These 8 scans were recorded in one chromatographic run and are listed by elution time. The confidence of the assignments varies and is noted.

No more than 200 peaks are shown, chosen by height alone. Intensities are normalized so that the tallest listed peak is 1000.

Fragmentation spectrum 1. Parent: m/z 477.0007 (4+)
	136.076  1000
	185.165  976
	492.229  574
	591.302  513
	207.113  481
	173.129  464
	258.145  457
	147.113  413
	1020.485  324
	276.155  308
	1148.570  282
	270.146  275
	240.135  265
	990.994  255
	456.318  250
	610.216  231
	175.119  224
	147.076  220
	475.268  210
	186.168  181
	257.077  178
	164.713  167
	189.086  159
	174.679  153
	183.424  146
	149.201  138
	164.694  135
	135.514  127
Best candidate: IVSSLEQKDEGKVSEEK
Certainty: good
Lower-ranked matches: none
Interpreted peaks: 147.113 (y1), 276.155 (y2), 492.229 (y4), 591.302 (y5), 1020.485 (y9), 1148.570 (y10), 258.145 (y2-H2O), 185.165 (a2), 186.168 (a2 M+1)

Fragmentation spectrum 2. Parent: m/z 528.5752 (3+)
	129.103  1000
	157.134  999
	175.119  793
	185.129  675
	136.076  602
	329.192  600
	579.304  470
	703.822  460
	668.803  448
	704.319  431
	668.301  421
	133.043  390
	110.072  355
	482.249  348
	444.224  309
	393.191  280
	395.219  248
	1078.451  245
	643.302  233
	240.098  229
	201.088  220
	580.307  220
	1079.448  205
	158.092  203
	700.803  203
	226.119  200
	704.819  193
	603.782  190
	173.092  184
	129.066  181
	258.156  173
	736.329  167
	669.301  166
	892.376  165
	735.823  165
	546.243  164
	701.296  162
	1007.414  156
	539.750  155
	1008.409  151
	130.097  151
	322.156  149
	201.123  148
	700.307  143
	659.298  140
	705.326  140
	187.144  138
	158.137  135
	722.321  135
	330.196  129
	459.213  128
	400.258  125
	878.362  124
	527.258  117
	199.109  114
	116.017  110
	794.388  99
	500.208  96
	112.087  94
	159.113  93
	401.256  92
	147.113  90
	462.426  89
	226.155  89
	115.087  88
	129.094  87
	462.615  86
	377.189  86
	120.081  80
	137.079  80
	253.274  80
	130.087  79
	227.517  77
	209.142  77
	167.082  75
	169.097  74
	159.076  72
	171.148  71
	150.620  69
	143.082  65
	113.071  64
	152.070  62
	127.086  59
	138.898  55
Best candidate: LAEQAERYDDM[Oxidation]AR
Certainty: good
Lower-ranked matches: none
Interpreted peaks: 175.119 (y1), 393.191 (y3), 700.307 (y11++), 735.823 (y12++), 185.129 (b2), 158.092 (y1-NH3), 329.192 (y3-CH4SO), 444.224 (y4-CH4SO), 668.301 (y11-CH4SO++), 703.822 (y12-CH4SO++), 157.134 (a2), 112.087 (immonium R-NH3), 136.076 (immonium Y), 137.079 (immonium Y M+1), 158.137 (a2 M+1), 330.196 (y3-CH4SO M+1), 668.803 (y11-CH4SO++ M+1), 669.301 (y11-CH4SO++ M+2), 700.803 (y11++ M+1), 704.319 (y12-CH4SO++ M+1), 704.819 (y12-CH4SO++ M+2), 705.326 (y12-CH4SO++ M+3), 736.329 (y12++ M+1)

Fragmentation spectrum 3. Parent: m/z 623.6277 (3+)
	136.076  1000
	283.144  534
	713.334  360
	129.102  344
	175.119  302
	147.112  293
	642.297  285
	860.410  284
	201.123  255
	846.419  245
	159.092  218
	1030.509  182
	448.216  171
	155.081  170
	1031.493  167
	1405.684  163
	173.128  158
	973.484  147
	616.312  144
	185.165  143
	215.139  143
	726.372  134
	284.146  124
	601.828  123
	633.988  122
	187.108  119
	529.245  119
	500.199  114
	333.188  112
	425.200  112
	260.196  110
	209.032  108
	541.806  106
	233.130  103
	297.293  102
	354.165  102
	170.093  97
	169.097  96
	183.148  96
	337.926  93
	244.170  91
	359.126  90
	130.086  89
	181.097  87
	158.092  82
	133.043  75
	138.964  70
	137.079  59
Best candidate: FYGPGGPYGLFAGHDASR
Certainty: good
Lower-ranked matches: none
Interpreted peaks: 175.119 (y1), 333.188 (y3), 448.216 (y4), 642.297 (y6), 713.334 (y7), 860.410 (y8), 973.484 (y9), 1030.509 (y10), 158.092 (y1-NH3), 283.144 (a2), 155.081 (internal GP), 529.245 (internal PGGPYG), 136.076 (immonium Y), 137.079 (immonium Y M+1), 284.146 (a2 M+1)

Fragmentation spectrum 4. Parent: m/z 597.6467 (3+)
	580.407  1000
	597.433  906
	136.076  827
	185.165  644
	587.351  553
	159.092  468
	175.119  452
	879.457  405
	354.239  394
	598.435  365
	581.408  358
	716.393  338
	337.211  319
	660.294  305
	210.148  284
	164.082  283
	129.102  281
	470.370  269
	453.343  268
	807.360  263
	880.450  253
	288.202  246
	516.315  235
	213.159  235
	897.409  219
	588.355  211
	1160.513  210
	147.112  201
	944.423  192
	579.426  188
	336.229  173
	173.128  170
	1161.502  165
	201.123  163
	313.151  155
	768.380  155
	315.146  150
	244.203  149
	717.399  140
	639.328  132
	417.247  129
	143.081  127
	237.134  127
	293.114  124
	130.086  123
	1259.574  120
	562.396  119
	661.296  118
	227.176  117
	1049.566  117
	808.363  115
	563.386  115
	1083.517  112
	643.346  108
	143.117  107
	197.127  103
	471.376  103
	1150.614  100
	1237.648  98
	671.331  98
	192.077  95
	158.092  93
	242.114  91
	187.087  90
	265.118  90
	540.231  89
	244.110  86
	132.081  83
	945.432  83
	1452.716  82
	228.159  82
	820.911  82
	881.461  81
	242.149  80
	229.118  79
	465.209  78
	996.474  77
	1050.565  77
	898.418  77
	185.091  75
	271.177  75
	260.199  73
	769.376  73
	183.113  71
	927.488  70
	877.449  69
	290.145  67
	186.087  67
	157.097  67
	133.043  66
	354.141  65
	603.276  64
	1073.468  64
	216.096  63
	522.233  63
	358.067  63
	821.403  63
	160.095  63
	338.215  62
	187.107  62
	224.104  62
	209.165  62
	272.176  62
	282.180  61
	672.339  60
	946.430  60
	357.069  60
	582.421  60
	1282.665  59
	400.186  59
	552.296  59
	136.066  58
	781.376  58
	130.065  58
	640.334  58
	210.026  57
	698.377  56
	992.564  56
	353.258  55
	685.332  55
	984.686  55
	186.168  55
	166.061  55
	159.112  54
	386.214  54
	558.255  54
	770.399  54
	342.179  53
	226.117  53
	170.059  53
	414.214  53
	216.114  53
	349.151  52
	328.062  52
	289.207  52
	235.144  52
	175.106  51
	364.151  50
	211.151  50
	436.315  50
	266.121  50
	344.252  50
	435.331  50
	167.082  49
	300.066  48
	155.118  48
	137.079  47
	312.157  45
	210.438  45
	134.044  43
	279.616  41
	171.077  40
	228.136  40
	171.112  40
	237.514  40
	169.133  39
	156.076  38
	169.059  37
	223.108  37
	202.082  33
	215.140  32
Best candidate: AAVPSGASTGIYEAVELR
Certainty: firm
Lower-ranked matches: none
Interpreted peaks: 175.119 (y1), 288.202 (y2), 417.247 (y3), 516.315 (y4), 587.351 (y5), 716.393 (y6), 879.457 (y7), 1049.566 (y9), 1150.614 (y10), 1237.648 (y11), 1452.716 (y14), 143.081 (b2), 242.149 (b3), 158.092 (y1-NH3), 271.177 (y2-NH3), 698.377 (y6-H2O), 781.376 (b10-H2O), 216.096 (internal SGA), 224.104 (internal PSG-H2O), 242.114 (internal PSG), 313.151 (internal PSGA), 364.151 (internal YEA), 400.186 (internal PSGAS), 136.076 (immonium Y), 137.079 (immonium Y M+1), 289.207 (y2 M+1), 588.355 (y5 M+1), 717.399 (y6 M+1), 1050.565 (y9 M+1)

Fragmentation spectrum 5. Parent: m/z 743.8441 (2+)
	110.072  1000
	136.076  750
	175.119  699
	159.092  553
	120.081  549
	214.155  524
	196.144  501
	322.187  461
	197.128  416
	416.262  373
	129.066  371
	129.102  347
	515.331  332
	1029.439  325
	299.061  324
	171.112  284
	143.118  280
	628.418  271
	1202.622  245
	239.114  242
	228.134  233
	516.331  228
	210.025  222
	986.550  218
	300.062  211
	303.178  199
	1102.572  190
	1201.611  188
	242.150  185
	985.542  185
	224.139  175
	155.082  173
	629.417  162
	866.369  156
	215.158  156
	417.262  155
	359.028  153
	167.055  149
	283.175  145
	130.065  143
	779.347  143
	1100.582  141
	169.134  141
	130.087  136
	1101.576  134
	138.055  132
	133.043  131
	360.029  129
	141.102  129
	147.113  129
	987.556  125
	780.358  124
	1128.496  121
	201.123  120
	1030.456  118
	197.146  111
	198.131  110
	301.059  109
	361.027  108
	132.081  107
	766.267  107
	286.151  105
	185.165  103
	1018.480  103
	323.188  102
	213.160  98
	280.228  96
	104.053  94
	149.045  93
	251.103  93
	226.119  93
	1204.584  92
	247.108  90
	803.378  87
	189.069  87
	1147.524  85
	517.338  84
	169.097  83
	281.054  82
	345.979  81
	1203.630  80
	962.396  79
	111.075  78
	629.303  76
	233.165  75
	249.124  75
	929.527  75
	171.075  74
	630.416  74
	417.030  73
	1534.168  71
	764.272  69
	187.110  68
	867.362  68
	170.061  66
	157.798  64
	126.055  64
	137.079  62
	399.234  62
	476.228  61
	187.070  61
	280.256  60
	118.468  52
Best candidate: GIGMVYSGMGPDFR
Certainty: firm
Lower-ranked matches: none
Interpreted peaks: 175.119 (y1), 322.187 (y2), 779.347 (y7), 866.369 (y8), 1029.439 (y9), 1128.496 (y10), 171.112 (b2), 228.134 (b3), 143.118 (a2), 104.053 (immonium M), 120.081 (immonium F), 136.076 (immonium Y), 137.079 (immonium Y M+1), 323.188 (y2 M+1)

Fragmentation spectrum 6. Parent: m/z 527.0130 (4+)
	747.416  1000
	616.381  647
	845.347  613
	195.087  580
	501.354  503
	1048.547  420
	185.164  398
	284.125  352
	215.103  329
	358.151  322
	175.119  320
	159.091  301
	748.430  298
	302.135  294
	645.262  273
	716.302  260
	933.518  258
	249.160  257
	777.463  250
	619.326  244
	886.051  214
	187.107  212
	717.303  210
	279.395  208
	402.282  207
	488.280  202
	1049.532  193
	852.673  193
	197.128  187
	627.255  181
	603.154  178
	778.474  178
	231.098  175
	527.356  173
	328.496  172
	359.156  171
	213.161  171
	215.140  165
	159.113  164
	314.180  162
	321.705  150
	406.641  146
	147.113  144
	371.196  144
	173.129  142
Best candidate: GHYTEGAELVDSVMDVVRK
Certainty: firm
Lower-ranked matches: none
Interpreted peaks: 147.113 (y1), 402.282 (y3), 501.354 (y4), 616.381 (y5), 747.416 (y6), 933.518 (y8), 1048.547 (y9), 195.087 (b2), 358.151 (b3), 645.262 (b6), 716.302 (b7), 845.347 (b8), 627.255 (b6-H2O), 159.113 (internal SV-CO), 185.164 (internal LV-CO), 187.107 (internal SV), 213.161 (internal LV), 215.103 (internal VD), 231.098 (internal TE), 284.125 (internal VDS-H2O), 302.135 (internal VDS), 359.156 (internal TEGA), 371.196 (internal GAEL), 717.303 (b7 M+1)

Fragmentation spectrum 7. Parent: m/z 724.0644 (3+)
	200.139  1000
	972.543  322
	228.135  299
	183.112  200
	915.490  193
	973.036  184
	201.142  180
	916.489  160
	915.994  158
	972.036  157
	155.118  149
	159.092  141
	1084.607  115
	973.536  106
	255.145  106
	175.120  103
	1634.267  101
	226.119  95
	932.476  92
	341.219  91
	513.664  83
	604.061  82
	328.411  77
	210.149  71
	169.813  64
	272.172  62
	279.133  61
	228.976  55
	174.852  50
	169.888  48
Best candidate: NILGGTVFREPIIC[Carbamidomethyl]QSIPR
Certainty: tentative
Lower-ranked matches: none
Interpreted peaks: 175.120 (y1), 272.172 (y2), 915.490 (y16++), 972.036 (y17++), 228.135 (b2), 341.219 (b3), 255.145 (y2-NH3), 200.139 (a2), 201.142 (a2 M+1), 915.994 (y16++ M+1), 916.489 (y16++ M+2), 972.543 (y17++ M+1), 973.036 (y17++ M+2), 973.536 (y17++ M+3)

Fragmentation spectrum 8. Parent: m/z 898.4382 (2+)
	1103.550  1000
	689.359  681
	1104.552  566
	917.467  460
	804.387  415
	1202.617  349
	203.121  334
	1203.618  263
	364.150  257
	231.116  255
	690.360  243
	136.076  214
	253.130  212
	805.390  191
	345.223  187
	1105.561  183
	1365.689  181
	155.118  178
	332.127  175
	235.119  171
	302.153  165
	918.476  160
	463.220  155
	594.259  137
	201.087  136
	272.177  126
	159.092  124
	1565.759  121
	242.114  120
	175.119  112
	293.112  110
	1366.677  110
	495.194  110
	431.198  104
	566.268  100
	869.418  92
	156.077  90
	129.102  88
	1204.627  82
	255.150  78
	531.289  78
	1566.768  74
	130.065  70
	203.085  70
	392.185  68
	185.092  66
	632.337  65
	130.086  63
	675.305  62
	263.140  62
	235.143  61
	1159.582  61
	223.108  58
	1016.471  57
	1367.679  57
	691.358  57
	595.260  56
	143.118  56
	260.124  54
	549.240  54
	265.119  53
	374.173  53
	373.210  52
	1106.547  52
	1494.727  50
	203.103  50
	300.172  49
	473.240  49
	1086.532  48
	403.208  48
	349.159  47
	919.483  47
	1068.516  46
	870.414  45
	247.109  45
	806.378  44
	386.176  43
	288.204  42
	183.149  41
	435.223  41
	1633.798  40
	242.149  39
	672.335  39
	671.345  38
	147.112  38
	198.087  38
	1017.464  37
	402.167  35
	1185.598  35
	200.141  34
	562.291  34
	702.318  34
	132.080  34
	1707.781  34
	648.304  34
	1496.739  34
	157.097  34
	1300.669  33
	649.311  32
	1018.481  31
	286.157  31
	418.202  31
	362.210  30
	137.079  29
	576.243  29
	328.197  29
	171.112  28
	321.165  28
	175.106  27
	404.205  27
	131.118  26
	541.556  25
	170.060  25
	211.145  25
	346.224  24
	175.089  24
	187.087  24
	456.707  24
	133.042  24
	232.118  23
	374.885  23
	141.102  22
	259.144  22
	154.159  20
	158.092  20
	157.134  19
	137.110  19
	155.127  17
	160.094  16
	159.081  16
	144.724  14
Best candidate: VMAEYVWIDGTGEGLR
Certainty: firm
Lower-ranked matches: none
Interpreted peaks: 175.119 (y1), 288.204 (y2), 345.223 (y3), 531.289 (y5), 632.337 (y6), 689.359 (y7), 804.387 (y8), 917.467 (y9), 1103.550 (y10), 1202.617 (y11), 1365.689 (y12), 1494.727 (y13), 1565.759 (y14), 231.116 (b2), 302.153 (b3), 431.198 (b4), 594.259 (b5), 158.092 (y1-NH3), 328.197 (y3-NH3), 671.345 (y7-H2O), 672.335 (y7-NH3), 1086.532 (y10-NH3), 1185.598 (y11-NH3), 576.243 (b5-H2O), 203.121 (a2), 566.268 (a5), 143.118 (internal GL-CO), 171.112 (internal GL), 175.089 (internal MA-CO), 201.087 (internal AE), 203.085 (internal MA), 235.143 (internal YV-CO), 263.140 (internal YV), 265.119 (internal EY-CO), 272.177 (internal WI-CO), 286.157 (internal VW), 293.112 (internal EY), 300.172 (internal WI), 332.127 (internal MAE), 364.150 (internal AEY), 374.173 (internal EYV-H2O), 392.185 (internal EYV), 463.220 (internal AEYV), 495.194 (internal MAEY), 136.076 (immonium Y), 159.092 (immonium W), 137.079 (immonium Y M+1), 160.094 (immonium W M+1), 232.118 (b2 M+1), 346.224 (y3 M+1), 595.260 (b5 M+1), 690.360 (y7 M+1), 691.358 (y7 M+2), 805.390 (y8 M+1), 918.476 (y9 M+1), 919.483 (y9 M+2), 1104.552 (y10 M+1), 1105.561 (y10 M+2), 1203.618 (y11 M+1), 1204.627 (y11 M+2), 1566.768 (y14 M+1)

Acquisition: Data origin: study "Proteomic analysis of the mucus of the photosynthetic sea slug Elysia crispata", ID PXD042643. Material from Elysia crispata was analysed. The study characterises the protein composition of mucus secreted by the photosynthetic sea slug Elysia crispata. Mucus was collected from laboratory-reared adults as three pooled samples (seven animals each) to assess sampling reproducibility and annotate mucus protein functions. Recorded for this sample: material: mucus; time: adult. Digestion: trypsin. MS instrument: Q Exactive | fragmentation: HCD.